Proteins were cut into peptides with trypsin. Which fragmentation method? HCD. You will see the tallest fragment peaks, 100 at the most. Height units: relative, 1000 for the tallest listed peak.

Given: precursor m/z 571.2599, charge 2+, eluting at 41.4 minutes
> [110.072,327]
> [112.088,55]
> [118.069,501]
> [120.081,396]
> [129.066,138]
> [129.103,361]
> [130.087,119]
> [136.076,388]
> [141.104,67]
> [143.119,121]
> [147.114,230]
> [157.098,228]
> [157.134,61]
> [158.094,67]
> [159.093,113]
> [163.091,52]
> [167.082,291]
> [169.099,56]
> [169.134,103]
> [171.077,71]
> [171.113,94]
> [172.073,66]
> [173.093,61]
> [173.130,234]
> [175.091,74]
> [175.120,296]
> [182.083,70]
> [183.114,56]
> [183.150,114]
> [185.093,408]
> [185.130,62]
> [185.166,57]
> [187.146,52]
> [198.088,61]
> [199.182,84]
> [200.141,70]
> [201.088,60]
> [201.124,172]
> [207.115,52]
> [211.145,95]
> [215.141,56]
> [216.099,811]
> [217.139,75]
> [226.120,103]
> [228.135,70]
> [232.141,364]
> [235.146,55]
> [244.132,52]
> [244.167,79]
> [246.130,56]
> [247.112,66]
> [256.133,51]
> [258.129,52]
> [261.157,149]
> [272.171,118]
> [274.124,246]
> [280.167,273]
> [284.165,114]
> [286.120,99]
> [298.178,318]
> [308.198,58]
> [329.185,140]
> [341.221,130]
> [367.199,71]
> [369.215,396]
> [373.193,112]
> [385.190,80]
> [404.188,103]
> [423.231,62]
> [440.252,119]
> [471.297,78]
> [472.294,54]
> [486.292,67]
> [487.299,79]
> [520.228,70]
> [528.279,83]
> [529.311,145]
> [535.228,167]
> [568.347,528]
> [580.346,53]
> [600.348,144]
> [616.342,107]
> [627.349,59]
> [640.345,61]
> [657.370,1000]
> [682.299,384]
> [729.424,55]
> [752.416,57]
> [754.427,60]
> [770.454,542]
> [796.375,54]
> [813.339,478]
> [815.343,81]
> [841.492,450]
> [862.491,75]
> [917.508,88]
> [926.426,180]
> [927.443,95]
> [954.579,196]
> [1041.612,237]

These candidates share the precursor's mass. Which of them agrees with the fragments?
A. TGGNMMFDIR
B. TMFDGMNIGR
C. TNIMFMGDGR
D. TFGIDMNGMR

Candidate C. Looking at matched b and y ions, we get 3 for A, 2 for B, 9 for C and 1 for D.

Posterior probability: 0.99
Annotation: y1 175.120; y2 232.141; y4 404.188; y5 535.228; y6 682.299; y7 813.339; y8 926.426; b2 216.099; b3 329.185; y1-NH3 158.094; b2-H2O 198.088; imm(R-NH3) 112.088; imm(F) 120.081